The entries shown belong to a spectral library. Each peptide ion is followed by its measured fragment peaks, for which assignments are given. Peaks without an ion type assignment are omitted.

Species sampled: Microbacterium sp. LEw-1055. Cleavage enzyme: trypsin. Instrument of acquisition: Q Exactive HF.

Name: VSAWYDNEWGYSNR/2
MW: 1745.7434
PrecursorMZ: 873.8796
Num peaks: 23
136.076 11 immonium Y
159.077 5 int SA
159.092 100 immonium W
169.097 31 b2-18
175.118 15 y1
187.105 3 b2
230.129 10 int AW-28
240.135 24 b3-18
258.123 13 int AW
272.136 3 y2-17
345.155 4 int SAW
376.195 18 y3
416.231 5 a4
444.223 3 b4
539.262 3 y4
596.278 26 y5
782.361 26 y6
911.400 10 y7
1025.448 20 y8
1123.451 3 y9-17
1140.475 27 y9
1303.541 32 y10
1489.606 3 y11
Confidence: 99%